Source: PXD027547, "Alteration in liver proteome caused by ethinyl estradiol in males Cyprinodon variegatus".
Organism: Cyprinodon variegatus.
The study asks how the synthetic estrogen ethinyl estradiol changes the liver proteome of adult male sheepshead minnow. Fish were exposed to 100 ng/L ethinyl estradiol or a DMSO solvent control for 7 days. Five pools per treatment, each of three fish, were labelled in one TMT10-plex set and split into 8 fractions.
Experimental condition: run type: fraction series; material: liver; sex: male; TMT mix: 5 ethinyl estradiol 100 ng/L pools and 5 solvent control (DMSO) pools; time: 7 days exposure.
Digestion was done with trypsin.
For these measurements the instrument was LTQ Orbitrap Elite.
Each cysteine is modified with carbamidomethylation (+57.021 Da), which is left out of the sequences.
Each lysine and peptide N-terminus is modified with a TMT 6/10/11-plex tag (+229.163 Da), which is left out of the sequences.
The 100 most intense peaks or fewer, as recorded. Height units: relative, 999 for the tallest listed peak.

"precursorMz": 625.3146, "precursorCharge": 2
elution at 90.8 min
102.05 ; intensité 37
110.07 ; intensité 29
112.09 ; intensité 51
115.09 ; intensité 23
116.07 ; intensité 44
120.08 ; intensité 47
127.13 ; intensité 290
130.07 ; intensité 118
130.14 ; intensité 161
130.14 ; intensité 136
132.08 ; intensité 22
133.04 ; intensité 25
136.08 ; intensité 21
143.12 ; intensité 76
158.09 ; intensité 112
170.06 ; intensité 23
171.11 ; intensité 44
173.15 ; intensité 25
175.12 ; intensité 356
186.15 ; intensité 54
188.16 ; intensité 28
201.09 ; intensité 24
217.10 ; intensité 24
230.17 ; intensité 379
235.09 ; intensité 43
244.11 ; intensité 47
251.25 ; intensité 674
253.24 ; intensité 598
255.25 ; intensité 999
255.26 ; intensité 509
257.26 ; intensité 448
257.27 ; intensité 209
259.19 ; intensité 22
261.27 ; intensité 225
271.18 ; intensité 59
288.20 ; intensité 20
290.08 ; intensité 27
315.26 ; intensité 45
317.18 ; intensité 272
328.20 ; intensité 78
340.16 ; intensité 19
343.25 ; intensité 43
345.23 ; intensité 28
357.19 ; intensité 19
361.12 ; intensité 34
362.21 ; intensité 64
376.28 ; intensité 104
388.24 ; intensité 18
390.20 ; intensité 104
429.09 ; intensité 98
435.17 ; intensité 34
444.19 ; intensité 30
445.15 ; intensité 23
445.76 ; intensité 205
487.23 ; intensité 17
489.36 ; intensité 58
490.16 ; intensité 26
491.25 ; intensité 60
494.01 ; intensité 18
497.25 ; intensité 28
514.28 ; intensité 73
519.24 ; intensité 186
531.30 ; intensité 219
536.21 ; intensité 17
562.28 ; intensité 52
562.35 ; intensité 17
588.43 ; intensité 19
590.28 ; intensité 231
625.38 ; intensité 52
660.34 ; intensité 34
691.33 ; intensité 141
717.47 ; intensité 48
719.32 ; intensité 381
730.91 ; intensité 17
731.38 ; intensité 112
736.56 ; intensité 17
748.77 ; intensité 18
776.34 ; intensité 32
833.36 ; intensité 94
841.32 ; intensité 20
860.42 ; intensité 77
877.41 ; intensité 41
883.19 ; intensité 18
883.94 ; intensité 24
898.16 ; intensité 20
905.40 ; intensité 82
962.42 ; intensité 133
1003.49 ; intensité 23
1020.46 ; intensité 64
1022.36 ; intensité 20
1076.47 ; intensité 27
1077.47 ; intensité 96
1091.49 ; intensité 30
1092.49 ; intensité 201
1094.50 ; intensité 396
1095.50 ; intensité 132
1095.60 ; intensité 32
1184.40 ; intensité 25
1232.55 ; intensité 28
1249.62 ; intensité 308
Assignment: CEAEWGLR, near certain
PTMs: only the fixed ones
Formula: C51[13C]4H85N14[15N]O16S
Monoisotopic mass: 1248.6124 Da
Bonds covered: 7 of 7
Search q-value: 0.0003
Protein's organism: Cyprinodon variegatus
Measured neutral mass: 1248.615 Da
What each peak is:
- 102.05: imm(E)
- 112.09: imm(R-NH3)
- 127.13: tag reporter
- 130.14: tag reporter
- 130.14: tag reporter
- 133.04: imm(C(cam))
- 158.09: y1-NH3
- 175.12: y1
- 230.17: intact tag
- 271.18: y2-NH3
- 288.20: y2
- 328.20: y3-NH3
- 345.23: y3
- 357.19: y6-H2O^2
- 362.21: a1
- 390.20: b1
- 444.19: internal-AEWG
- 491.25: a2
- 514.28: y4-NH3
- 519.24: b2
- 531.30: y4
- 562.28: a3
- 590.28: b3
- 660.34: y5
- 691.33: a4
- 719.32: b4
- 731.38: y6
- 860.42: y7
- 877.41: a5
- 905.40: b5
- 962.42: b6
- 1249.62: precursor